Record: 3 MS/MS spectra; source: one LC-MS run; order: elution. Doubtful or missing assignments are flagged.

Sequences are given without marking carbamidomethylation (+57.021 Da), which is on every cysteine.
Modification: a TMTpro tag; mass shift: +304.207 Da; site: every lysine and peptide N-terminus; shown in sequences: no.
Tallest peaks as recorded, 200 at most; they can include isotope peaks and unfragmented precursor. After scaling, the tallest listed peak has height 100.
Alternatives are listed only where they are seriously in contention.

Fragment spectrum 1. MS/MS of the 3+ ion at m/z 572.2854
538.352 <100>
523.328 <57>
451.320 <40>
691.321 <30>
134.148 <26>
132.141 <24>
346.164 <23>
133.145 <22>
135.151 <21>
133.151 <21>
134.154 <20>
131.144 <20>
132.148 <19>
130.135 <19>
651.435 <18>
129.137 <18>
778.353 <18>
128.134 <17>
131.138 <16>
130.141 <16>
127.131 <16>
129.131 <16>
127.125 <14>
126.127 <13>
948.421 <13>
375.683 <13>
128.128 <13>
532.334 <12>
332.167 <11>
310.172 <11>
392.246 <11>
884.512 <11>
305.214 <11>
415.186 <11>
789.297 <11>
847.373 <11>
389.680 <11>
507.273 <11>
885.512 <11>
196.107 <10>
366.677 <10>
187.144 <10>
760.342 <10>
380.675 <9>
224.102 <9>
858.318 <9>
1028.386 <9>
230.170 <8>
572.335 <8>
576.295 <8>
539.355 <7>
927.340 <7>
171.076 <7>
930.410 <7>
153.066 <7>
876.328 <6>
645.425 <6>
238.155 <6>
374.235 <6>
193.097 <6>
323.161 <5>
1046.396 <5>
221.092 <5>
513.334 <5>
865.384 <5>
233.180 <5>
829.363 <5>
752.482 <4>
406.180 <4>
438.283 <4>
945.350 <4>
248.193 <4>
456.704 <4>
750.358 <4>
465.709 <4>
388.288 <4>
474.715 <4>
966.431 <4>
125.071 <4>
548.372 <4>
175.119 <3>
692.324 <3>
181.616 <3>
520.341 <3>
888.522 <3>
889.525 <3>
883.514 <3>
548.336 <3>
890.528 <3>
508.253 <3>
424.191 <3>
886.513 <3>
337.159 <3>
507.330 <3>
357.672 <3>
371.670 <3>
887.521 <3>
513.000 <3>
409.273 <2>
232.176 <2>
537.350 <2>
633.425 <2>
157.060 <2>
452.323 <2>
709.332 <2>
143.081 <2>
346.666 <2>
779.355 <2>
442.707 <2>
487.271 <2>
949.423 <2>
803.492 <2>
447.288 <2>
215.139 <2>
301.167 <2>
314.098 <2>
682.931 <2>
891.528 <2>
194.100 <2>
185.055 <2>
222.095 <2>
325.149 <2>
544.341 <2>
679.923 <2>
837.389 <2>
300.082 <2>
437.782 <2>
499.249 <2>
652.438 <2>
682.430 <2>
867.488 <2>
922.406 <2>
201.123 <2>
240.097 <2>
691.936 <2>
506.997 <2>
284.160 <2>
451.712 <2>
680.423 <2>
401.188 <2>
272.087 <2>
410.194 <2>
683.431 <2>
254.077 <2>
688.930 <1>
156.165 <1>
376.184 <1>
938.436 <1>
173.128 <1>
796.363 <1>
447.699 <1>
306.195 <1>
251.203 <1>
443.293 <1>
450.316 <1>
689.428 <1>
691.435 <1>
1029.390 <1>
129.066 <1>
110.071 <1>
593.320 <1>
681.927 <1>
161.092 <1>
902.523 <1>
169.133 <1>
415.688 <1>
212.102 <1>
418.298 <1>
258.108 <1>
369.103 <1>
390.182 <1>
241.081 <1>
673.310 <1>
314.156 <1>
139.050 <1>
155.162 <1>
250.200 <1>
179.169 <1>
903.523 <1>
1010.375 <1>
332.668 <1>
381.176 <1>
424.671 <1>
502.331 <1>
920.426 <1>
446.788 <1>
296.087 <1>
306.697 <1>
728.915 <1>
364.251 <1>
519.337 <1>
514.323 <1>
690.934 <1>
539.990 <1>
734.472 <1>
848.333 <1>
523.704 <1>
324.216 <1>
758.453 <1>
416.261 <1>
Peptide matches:
* SDS[Phospho]DSSTLSK - 0.98
PTMs: phosphorylation on S3
Chemical formula: C55[13C]14H118N13[15N]4O30P
Theoretical neutral mass: 1713.8319 Da
Intensity explained: 53%
Protein's organism: Homo sapiens
Fragment ions:
ion	m/z
y1	451.32
y2	538.35
y3	651.44
y4	752.48
b1	392.25
b2	507.27
b4	789.30
b5	876.33
y2-H2O	520.34
y3-H2O	633.43
y4-H2O	734.47
b3-H3PO4	576.30
b4-H3PO4	691.32
b5-H3PO4	778.35
b5-H2O	858.32
b6-H3PO4	865.38
b6-H2O	945.35
b7-H3PO4	966.43
b7-H2O	1046.40
a1	364.25
a5	848.33
tag ion	305.21
reporter	126.13
reporter	127.13
reporter	127.13
reporter	128.13
reporter	128.13
reporter	129.13
reporter	129.14
reporter	130.14
reporter	130.14
reporter	131.14
reporter	131.14
reporter	132.14
reporter	132.15
reporter	133.15
reporter	133.15
reporter	134.15
reporter	134.15
reporter	135.15
y1 13C	452.32
y2 13C	539.36
y3 13C	652.44
b4-H3PO4 13C	692.32
b5-H3PO4 13C	779.36

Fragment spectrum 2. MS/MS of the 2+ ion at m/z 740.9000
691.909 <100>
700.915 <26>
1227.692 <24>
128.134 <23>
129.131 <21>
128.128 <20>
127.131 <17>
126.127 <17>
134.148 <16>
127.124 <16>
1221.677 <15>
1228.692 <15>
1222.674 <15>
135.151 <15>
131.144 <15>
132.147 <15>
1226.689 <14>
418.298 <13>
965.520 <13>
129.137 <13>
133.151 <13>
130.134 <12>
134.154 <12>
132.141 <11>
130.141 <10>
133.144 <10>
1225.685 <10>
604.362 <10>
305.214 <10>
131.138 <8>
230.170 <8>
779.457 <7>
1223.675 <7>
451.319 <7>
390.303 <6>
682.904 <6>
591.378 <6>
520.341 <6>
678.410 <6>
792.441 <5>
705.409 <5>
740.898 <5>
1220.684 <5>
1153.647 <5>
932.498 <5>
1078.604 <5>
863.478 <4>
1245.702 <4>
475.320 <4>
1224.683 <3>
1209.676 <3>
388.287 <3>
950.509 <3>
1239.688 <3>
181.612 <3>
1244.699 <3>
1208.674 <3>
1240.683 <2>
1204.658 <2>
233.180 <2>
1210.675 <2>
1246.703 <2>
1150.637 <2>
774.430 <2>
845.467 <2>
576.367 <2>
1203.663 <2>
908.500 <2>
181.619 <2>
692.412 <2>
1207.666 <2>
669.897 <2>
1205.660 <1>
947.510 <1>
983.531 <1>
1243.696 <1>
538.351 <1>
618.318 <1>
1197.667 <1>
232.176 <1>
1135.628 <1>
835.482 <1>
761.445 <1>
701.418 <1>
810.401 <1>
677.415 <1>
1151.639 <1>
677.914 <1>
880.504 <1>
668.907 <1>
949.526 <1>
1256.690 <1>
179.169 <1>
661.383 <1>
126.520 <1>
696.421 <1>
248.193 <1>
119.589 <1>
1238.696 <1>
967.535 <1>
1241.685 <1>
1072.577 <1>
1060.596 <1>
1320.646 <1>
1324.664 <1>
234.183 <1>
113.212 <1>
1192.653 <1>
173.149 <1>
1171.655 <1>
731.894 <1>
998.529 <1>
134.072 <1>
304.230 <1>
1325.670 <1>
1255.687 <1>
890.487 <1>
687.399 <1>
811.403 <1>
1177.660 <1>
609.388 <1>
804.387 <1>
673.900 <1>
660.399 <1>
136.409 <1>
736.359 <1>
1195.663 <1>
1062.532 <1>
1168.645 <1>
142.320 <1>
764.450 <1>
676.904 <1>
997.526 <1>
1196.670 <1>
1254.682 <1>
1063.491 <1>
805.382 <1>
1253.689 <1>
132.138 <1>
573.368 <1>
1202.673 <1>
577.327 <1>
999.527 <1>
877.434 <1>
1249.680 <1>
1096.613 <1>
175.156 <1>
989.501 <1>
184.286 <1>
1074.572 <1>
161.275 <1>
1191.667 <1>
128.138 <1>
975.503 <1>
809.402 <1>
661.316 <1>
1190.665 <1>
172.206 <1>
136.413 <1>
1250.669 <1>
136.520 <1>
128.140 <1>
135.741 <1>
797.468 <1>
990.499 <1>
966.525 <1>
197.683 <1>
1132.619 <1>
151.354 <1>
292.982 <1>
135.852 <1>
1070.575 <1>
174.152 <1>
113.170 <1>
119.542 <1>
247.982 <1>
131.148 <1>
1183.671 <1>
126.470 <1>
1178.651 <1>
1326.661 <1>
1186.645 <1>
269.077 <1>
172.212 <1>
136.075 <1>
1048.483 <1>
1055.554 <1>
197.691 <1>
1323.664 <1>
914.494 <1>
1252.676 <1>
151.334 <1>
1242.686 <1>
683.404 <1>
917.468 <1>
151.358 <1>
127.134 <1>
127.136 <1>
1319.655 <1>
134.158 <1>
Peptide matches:
* LGETSAS[Phospho]K - 0.99
PTMs: phosphorylation on S7
Chemical formula: C48[13C]14H108N11[15N]4O23P
Theoretical neutral mass: 1479.7831 Da
Intensity explained: 65%
Protein's organism: Homo sapiens
Fragment ions:
ion	m/z
y1	451.32
y2	618.32
y5	877.43
y7	1063.49
b1	418.30
b2	475.32
b3	604.36
b4	705.41
b5	792.44
b6	863.48
y2-H3PO4	520.34
y3-H3PO4	591.38
y4-H3PO4	678.41
y5-H3PO4	779.46
y6-H3PO4	908.50
y7-H3PO4	965.52
b4-H2O	687.40
b5-H2O	774.43
b6-H2O	845.47
b7-H3PO4	932.50
a1	390.30
a3	576.37
a4	677.42
a5	764.45
a6	835.48
prec-H3PO4^2	691.91
prec-H2O^2	731.89
prec^2	740.90
tag ion	305.21
reporter	126.13
reporter	127.12
reporter	127.13
reporter	127.13
reporter	127.14
reporter	128.13
reporter	128.13
reporter	128.14
reporter	128.14
reporter	129.13
reporter	129.14
reporter	130.13
reporter	130.14
reporter	131.14
reporter	131.14
reporter	131.15
reporter	132.14
reporter	132.14
reporter	132.15
reporter	133.14
reporter	133.15
reporter	134.15
reporter	134.15
reporter	134.16
reporter	135.15
prec-H3PO4^2 13C	692.41
y7-H3PO4 13C	966.53

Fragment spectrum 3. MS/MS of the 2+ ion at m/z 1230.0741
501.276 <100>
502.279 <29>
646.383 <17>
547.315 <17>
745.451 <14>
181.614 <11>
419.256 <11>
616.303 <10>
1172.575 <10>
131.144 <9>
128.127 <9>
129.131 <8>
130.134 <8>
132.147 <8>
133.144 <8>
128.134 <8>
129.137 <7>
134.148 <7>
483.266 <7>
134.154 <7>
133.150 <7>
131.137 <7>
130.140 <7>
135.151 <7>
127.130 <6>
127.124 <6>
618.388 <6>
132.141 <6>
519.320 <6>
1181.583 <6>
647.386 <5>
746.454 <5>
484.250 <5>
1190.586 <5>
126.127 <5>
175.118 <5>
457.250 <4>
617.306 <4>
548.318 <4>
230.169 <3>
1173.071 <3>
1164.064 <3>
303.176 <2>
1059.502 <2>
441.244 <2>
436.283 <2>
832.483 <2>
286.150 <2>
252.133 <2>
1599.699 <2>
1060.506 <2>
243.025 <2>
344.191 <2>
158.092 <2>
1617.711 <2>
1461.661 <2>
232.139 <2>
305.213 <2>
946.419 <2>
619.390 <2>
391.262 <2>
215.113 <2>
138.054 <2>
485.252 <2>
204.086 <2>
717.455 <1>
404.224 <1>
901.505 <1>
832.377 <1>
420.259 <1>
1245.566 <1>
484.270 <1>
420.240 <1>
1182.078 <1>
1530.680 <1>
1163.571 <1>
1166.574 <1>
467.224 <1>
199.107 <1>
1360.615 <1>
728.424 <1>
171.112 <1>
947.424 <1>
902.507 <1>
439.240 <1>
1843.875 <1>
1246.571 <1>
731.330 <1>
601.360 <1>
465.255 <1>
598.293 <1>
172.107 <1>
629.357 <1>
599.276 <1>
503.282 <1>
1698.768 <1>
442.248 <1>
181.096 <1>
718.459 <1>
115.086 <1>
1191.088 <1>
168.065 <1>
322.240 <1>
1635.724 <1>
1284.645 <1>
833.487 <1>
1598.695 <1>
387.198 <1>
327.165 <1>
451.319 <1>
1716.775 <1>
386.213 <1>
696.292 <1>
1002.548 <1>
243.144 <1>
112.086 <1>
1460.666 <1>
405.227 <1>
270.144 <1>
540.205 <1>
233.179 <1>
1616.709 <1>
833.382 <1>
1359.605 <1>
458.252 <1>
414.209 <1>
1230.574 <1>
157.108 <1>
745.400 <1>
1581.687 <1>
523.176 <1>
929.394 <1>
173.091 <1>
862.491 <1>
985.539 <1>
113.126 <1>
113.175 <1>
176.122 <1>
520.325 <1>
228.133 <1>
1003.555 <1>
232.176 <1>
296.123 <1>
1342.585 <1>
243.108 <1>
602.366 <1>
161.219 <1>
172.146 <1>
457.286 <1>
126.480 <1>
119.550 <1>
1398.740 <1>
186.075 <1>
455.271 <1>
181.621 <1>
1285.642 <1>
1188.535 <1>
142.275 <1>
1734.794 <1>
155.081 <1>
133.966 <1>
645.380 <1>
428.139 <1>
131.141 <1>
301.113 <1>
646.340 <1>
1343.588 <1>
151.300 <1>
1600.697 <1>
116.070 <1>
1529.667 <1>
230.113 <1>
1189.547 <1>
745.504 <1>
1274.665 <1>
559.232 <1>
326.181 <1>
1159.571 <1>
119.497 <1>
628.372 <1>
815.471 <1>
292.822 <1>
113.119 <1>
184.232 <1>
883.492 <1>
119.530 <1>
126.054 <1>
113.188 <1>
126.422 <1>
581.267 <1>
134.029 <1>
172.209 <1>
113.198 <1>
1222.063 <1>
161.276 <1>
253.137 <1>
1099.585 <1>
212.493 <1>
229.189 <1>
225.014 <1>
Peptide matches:
* NQVVSS[Phospho]TNGELNTDDPTAGR - 0.80
* NQVVSST[Phospho]NGELNTDDPTAGR - 0.15
Fragment ions for the first candidate:
ion	m/z
y1	175.12
y2	232.14
y3	303.18
y4	404.22
y5	501.28
y6	616.30
y7	731.33
y8	832.38
y9	946.42
y10	1059.50
y11	1188.54
y12	1245.57
y13	1359.61
y14	1460.67
b1	419.26
b2	547.32
b3	646.38
b4	745.45
b5	832.48
y1-H2O	157.11
y1-NH3	158.09
y2-NH3	215.11
y3-NH3	286.15
y4-H2O	386.21
y4-NH3	387.20
y5-H2O	483.27
y5-NH3	484.25
y6-H2O	598.29
y6-NH3	599.28
y9-NH3	929.39
y13-NH3	1342.59
y15-H3PO4	1529.67
y16-H3PO4	1616.71
b3-H2O	628.37
b3-NH3	629.36
b4-NH3	728.42
b6-H3PO4	901.51
b7-H3PO4	1002.55
a1	391.26
a2	519.32
a3	618.39
a4	717.46
internal TA-H2O	155.08
internal PT-CO	171.11
internal TA	173.09
internal PT-H2O	181.10
internal PT	199.11
internal QV	228.13
internal TAG	230.11
internal PTA-H2O	252.13
internal PTA	270.14
internal NGE	301.11
internal PTAG	327.17
imm. R-NH3	112.09
tag ion	305.21
reporter	126.13
reporter	127.12
reporter	127.13
reporter	128.13
reporter	128.13
reporter	129.13
reporter	129.14
reporter	130.13
reporter	130.14
reporter	131.14
reporter	131.14
reporter	131.14
reporter	132.14
reporter	132.15
reporter	133.14
reporter	133.15
reporter	134.15
reporter	134.15
reporter	135.15
y1 13C	176.12
internal PTA-H2O 13C	253.14
y4 13C	405.23
b1 13C	420.26
y5-H2O 13C	484.27
y5-NH3 13C	485.25
y5 13C	502.28
y5 13C2	503.28
a2 13C	520.33
b2 13C	548.32
y6 13C	617.31
a3 13C	619.39
b3 13C	647.39
a4 13C	718.46
b4 13C	746.45
y8 13C	833.38
b5 13C	833.49
b6-H3PO4 13C	902.51
y9 13C	947.42
b7-H3PO4 13C	1003.56
y10 13C	1060.51
y11 13C	1189.55
y12 13C	1246.57
y13-NH3 13C	1343.59

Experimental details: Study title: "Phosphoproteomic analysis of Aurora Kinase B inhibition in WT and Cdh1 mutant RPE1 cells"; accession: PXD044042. The biological source of the sample is Homo sapiens. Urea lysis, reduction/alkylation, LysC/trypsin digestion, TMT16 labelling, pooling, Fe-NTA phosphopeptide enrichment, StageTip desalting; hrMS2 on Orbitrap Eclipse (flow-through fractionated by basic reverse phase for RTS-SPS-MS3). Sample conditions: strain: RPE1; material: cells; tmt mix: wild type and Cdh1 mutant, barasertib and untreated. The digest was prepared with trypsin. The measurements used Orbitrap Eclipse as the mass spectrometer and HCD for fragmentation.